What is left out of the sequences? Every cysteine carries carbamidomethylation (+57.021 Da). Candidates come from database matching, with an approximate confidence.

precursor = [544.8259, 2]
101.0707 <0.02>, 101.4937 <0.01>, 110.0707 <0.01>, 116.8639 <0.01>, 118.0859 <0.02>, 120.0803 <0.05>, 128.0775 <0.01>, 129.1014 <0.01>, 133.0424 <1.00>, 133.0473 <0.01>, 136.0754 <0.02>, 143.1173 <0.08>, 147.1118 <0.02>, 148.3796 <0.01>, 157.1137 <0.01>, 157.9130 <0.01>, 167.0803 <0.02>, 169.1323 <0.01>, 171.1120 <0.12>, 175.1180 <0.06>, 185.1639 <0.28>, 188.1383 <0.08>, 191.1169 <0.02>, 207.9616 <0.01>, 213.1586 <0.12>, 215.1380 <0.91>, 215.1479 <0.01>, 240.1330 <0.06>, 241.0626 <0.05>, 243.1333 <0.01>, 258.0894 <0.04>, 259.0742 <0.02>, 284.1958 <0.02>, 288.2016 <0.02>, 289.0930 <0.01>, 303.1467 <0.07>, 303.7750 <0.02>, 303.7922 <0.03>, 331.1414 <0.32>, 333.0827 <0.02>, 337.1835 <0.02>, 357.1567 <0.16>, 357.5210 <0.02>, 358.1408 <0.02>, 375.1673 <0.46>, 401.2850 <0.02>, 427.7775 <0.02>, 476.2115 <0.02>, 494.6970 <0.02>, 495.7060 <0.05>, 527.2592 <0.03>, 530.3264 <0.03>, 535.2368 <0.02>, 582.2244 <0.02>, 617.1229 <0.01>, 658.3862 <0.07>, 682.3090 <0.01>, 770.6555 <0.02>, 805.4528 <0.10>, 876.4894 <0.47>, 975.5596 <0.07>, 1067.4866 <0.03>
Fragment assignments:
175.1180  y1 +R
288.2016  y2 +I
401.2850  y3 +L
530.3264  y4 +E
658.3862  y5 +Q
805.4528  y6 +F
876.4894  y7 +A
975.5596  y8 +V
213.1586  b2 +IV
284.1958  b3 +A
185.1639  a2
476.2115  int. AFQE
101.0707  Imm-Q
120.0803  Imm-F
Best match: IVAFQELIR
Certainty: secure, 99%
Mods: none
Theoretical neutral mass: 1087.6390 Da
Error: -1.6 ppm
Share of listed intensity explained: 25%
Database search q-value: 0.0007
Precursor neutral mass: 1087.637 Da

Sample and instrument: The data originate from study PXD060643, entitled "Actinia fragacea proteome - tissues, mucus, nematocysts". The sample is from Actinia fragacea. Sample conditions: extract: SDT buffer protein extract, trypsin digest. The protease used was trypsin. Spectra from Q Exactive HF, fragmentation method HCD.